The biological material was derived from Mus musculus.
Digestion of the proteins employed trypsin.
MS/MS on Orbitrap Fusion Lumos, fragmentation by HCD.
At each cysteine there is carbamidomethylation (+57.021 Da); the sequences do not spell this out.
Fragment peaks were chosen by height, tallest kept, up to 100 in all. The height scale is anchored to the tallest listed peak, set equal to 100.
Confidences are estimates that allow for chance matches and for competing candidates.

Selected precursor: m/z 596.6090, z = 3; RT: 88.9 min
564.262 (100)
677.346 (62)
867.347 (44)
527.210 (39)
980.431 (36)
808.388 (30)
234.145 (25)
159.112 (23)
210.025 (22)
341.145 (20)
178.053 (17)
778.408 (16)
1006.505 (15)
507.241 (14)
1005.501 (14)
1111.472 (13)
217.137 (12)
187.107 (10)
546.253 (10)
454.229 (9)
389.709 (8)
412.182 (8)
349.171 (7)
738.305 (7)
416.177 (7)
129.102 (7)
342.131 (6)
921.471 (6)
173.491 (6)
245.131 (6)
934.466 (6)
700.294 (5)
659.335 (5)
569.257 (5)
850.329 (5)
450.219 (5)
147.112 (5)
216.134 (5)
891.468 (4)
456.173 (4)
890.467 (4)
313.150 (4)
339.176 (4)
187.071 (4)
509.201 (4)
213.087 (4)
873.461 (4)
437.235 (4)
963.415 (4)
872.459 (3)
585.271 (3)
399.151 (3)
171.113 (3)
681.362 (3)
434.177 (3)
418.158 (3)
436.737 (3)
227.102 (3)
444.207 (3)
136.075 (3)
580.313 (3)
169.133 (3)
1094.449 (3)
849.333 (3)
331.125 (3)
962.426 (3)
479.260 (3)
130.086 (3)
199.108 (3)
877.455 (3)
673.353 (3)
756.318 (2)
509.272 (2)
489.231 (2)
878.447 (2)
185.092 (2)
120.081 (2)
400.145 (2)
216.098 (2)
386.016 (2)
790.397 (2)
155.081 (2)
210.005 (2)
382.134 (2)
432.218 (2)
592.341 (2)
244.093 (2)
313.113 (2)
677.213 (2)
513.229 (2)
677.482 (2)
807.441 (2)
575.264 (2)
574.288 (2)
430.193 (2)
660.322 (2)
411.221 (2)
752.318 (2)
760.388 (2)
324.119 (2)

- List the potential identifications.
  DPEGQPGGELMLGGTDSK (very strong, 99%)

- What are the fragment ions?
  129.102: y1-H2O, 130.086: y1-NH3, 147.112: y1, 155.081: int. PG, 171.113: int. LG, 185.092: a2, 187.071: int. EG, 199.108: int. PE-CO, 213.087: b2, 216.098: int. GGT, 216.134: y2-H2O, 217.137: int. LM-CO, 227.102: int. PE, 234.145: y2, 244.093: int. GGE, 245.131: int. LM, 324.119: b3-H2O, 331.125: int. GGTD, 339.176: y7^2, 341.145: int. PGGE, 342.131: b3, 349.171: y3, 399.151: b4, 412.182: int. PEGQ, 450.219: y4, 454.229: int. PGGEL, 489.231: y5-H2O, 507.241: y5, 509.201: b5-H2O, 527.210: b5, 546.253: y6-H2O, 564.262: y6, 585.271: int. PGGELM, 659.335: y7-H2O, 660.322: y7-NH3, 677.346: y7, 738.305: b8, 808.388: y8, 849.333: b9-H2O, 850.329: b9-NH3, 867.347: b9, 921.471: y9, 962.426: b10-H2O, 980.431: b10, 1094.449: b11-NH3, 1111.472: b11
Looks chimeric with: IVHELNTTVPTASFAGK [z=3] - 479.260: b4, 509.272: y5, 580.313: y6, 592.341: b5, 778.408: y8, 807.441: b7